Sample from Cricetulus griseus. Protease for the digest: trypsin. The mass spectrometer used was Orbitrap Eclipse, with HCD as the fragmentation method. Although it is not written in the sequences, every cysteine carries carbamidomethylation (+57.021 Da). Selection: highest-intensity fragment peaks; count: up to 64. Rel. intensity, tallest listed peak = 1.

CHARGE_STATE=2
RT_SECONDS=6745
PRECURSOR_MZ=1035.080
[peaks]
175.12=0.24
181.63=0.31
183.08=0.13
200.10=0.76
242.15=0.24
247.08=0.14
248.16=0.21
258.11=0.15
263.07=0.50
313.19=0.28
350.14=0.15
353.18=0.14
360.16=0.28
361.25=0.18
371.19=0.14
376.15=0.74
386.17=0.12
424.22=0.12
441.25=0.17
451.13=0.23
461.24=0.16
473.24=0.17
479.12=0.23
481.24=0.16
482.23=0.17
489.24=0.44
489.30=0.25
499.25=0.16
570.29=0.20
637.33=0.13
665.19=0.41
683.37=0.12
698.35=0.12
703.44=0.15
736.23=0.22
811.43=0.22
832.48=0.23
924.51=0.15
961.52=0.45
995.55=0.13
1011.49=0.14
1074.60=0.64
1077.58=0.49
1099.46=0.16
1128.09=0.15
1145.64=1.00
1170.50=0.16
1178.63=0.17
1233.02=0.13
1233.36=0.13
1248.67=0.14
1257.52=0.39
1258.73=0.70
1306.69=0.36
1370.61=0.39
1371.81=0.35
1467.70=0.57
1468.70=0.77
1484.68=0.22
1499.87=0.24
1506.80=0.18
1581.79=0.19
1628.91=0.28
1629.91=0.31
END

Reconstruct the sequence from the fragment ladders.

A precursor at m/z 1035.080 with charge 2+ means a neutral mass of 2068.145 Da.

Here is the y series, read from the C-terminus and starting from water plus a proton (19.018):
y2 248.16: +229.14 = possibly K + T (order not shown)
y3 361.25: +113.09 = L/I
y4 489.30: +128.05 = Q
y6 703.44: +214.14 = possibly L/I + T (order not shown)
y7 832.48: +129.04 = E
y8 961.52: +129.04 = E
y9 1074.60: +113.08 = L/I
y10 1145.64: +71.04 = A
y11 1258.73: +113.09 = L/I
y12 1371.81: +113.08 = L/I
y13 1499.87: +128.06 = Q
y14 1628.91: +129.04 = E
Delta (MH+ - last y): 440.24 = an unread stretch

From a start of one proton (1.007), the b ions read from the N-terminal end:
b2 200.10: +199.09 = possibly A + Q (order not shown)
b3 313.19: +113.09 = L/I
b4 441.25: +128.06 = Q
b5 570.29: +129.04 = E
b6 698.35: +128.06 = Q
b7 811.43: +113.08 = L/I
b8 924.51: +113.08 = L/I
b9 995.55: +71.04 = A

Sequence with mass gaps: [199.09]LQEQLLALEE[214.14]QL[229.14]. I and L are not distinguished.

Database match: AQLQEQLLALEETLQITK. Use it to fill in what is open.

The gap of 199.09 is AQ, calculated 199.096.
The gap of 214.14 is TL, calculated 214.132.
The gap of 229.14 is TK, calculated 229.143.
The whole peptide comes to 2068.142 Da, against 2068.145 measured.

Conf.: very high, 99%
Interpreted peaks:
| m/z | ion |
|---|---|
| 183.08 | b2-NH3 |
| 200.10 | b2 |
| 248.16 | y2 |
| 313.19 | b3 |
| 353.18 | int(LQE-H2O) |
| 361.25 | y3 |
| 371.19 | int(LQE) |
| 386.17 | int(QEQ) |
| 424.22 | b4-NH3 |
| 441.25 | b4 |
| 489.30 | y4 |
| 499.25 | int(QLQE) |
| 570.29 | b5 |
| 698.35 | b6 |
| 703.44 | y6 |
| 811.43 | b7 |
| 832.48 | y7 |
| 924.51 | b8 |
| 961.52 | y8 |
| 995.55 | b9 |
| 1074.60 | y9 |
| 1145.64 | y10 |
| 1258.73 | y11 |
| 1371.81 | y12 |
| 1499.87 | y13 |
| 1628.91 | y14 |
| 1629.91 | y14 M+1 |
Probably co-isolated: DM[Oxidation]IILPEMVGSMVGVYNGK [z=2] - b2 263.07, b3 376.15, y4 481.24, b4 489.24, y6 637.33, y10 1011.49, y14 1467.70